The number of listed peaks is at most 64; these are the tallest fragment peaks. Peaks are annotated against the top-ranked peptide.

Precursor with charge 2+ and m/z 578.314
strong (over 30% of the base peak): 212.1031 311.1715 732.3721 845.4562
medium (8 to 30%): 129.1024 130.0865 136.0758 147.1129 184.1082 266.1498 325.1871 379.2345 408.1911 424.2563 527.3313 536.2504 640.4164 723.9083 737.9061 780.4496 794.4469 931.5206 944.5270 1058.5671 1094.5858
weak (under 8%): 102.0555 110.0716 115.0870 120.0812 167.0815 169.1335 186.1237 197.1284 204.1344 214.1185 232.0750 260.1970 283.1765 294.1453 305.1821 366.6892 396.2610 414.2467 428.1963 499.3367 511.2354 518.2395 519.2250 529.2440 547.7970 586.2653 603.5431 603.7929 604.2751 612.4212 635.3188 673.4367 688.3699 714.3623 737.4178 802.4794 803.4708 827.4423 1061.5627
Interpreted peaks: 147.1129 = y1, 204.1344 = y2, 305.1821 = y3, 408.1911 = y4, 536.2504 = y5, 635.3188 = y6, 732.3721 = y7, 366.6892 = y7²⁺, 845.4562 = y8, 944.5270 = y9, 1058.5671 = y10, 212.1031 = b2, 311.1715 = b3, 424.2563 = b4, 129.1024 = y1-H2O, 130.0865 = y1-NH3, 186.1237 = y2-H2O, 518.2395 = y5-H2O, 519.2250 = y5-NH3, 714.3623 = y7-H2O, 827.4423 = y8-H2O, 294.1453 = b3-NH3, 184.1082 = a2, 283.1765 = a3, 396.2610 = a4, 169.1335 = PV-CO internal, 197.1284 = PV internal, 214.1185 = NV internal, 232.0750 = QC internal, 325.1871 = PVQ internal, 428.1963 = PVQC internal, 529.2440 = PVQCT internal, 586.2653 = PVQCTG internal
Match: PNVLPVQCTGK (confidence 99%)
Molecular formula: C50H86N14O15S
Calculated monoisotopic mass: 1154.6118 Da
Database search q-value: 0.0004
From protein: Sodium/potassium-transporting ATPase subunit beta-1 (Atp1b1, P14094)
Position in protein: 207-217
Neutral mass: 1154.613 Da

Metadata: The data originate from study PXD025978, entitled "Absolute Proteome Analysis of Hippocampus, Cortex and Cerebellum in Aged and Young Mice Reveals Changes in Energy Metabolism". Species sampled: Mus musculus. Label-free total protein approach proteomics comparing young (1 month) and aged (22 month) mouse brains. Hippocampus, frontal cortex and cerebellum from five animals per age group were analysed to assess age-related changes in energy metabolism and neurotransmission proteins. Sample conditions: strain: C57BL/10J; extract: SDS lysate, MED FASP LysC and trypsin digest. Proteolytic enzyme: trypsin. The measurements used Q Exactive HF as the mass spectrometer and HCD for fragmentation.